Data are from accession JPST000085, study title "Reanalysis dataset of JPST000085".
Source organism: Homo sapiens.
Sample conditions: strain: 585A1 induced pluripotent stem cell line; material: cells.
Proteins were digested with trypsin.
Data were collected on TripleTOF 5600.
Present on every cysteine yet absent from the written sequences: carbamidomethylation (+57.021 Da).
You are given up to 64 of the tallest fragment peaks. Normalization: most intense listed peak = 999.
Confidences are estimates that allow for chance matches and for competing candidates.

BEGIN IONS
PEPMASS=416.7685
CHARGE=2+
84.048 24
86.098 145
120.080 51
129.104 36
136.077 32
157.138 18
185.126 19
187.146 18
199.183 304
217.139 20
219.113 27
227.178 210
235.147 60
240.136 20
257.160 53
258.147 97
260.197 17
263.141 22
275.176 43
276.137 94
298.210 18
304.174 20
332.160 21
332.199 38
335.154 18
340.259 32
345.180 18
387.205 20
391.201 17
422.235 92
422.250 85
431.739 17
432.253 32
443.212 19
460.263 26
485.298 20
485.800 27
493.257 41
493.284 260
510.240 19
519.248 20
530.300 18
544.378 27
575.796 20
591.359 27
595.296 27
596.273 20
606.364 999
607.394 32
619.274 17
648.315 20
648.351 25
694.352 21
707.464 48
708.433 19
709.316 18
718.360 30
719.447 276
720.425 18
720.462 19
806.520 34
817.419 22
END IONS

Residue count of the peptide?
Length: 7 residues.

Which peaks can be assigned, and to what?
275.176 (y2), 422.235 (y3), 493.284 (y4), 606.364 (y5), 719.447 (y6), 227.178 (b2), 340.259 (b3), 129.104 (y1-18), 257.160 (y2-18), 258.147 (y2-17), 199.183 (a2), 219.113 (internal-AF), 276.137 (internal-FQ), 332.199 (internal-LAF), 86.098 (immonium L/I), 120.080 (immonium F)

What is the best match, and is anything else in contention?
{"LLLAFQK": "99%"}